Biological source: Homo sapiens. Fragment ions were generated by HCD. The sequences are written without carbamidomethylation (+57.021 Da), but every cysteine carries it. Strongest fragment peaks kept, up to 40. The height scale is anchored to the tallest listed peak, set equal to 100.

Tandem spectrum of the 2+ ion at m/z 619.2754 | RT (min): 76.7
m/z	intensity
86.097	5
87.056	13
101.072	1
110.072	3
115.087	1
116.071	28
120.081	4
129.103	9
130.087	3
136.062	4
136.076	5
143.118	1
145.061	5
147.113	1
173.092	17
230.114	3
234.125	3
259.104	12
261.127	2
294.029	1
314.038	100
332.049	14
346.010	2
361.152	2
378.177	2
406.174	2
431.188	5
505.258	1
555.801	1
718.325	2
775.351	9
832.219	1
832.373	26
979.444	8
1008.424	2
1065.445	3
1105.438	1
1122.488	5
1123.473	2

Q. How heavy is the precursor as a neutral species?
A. The value is 1236.536 Da, the product of (m/z − 1.00728) and 2.

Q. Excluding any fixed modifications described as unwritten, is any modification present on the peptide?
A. Negative.

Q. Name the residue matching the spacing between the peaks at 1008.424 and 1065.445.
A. The spacing of 57.021 matches glycine (G), whose residue mass is 57.021.

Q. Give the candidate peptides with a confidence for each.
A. SGNFGGSRNMGGP
Confidence in the match: confident

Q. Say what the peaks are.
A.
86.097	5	?
87.056	13	imm. N
101.072	1	?
110.072	3	?
115.087	1	?
116.071	28	y1
120.081	4	imm. F
129.103	9	?
130.087	3	?
136.062	4	?
136.076	5	?
143.118	1	?
145.061	5	b2
147.113	1	?
173.092	17	y2
230.114	3	y3
234.125	3	?
259.104	12	b3
261.127	2	?
294.029	1	?
314.038	100	?
332.049	14	?
346.010	2	?
361.152	2	y4
378.177	2	a4
406.174	2	b4
431.188	5	?
505.258	1	?
555.801	1	?
718.325	2	y7
775.351	9	y8
832.219	1	?
832.373	26	y9
979.444	8	y10
1008.424	2	b10
1065.445	3	b11
1105.438	1	b12-NH3
1122.488	5	b12
1123.473	2	?